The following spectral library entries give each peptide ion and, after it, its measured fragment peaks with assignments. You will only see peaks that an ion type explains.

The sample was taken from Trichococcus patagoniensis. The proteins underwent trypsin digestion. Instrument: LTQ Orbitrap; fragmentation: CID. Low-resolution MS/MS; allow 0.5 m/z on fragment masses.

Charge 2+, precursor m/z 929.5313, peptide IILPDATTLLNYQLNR
(595.2 4) a6; (623.1 5) b6; (693.4 13) y5
(706.1 3) b7-H2O; (724.1 7) b7; (759.8 100) y13^2
(807.2 28) y6; (816.3 82) y14^2; (825.3 5) b8
(938.3 7) b9; (939.2 3) b9+i; (1033.3 9) y8
(1051.3 19) b10; (1134.5 13) y9; (1135.5 10) y9+i
(1235.7 13) y10; (1328.7 11) b12; (1403.7 4) y12-H2O
(1421.8 3) y12; (1518.8 31) y13; (1519.8 16) y13+i
(1631.7 9) y14
Estimated probability: 0.99

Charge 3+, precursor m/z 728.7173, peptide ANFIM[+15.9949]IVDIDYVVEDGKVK
(333.3 9) b3; (388.2 9) y7^2; (667.2 42) y17^3
(690.5 10) y12^2; (739.7 12) y13^2; (796.4 31) y14^2
(870.2 100) y15^2; (926.3 23) y16^2; (970.0 6) b17^2
(1000.4 43) y17^2
Estimated probability: 0.99

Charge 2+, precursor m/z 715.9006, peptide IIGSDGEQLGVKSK
(234.2 4) y2; (362.0 5) y3; (461.2 4) y4
(486.1 8) b5; (518.3 10) y5; (603.0 100) y12^2
(631.3 10) y6; (654.2 3) b7-H2O; (659.4 46) y13^2
(706.9 32) precursor-H2O^2; (741.4 2) y7-H2O; (742.3 2) y7-NH3
(759.4 5) y7; (888.4 2) y8; (913.2 6) b9
(945.3 30) y9; (946.4 15) y9+i; (970.5 5) b10
(1051.4 6) b11-H2O; (1069.3 17) b11; (1070.4 7) b11+i
(1147.4 6) y11; (1148.4 5) y11+i; (1186.4 9) y12-H2O
(1187.5 8) y12-H2O+i; (1204.4 65) y12; (1205.6 30) y12+i
(1284.7 3) b13
Estimated probability: 0.99

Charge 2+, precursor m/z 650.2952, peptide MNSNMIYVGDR
(246.1 10) b2; (290.3 13) y2; (347.2 21) y3
(446.0 45) y4; (561.1 33) b5-NH3; (578.3 55) b5
(609.3 100) y5; (641.1 100) precursor-H2O^2; (674.2 34) b6-NH3
(691.2 29) b6; (722.3 58) y6; (853.4 30) y7
(1054.4 28) y9
Estimated probability: 0.99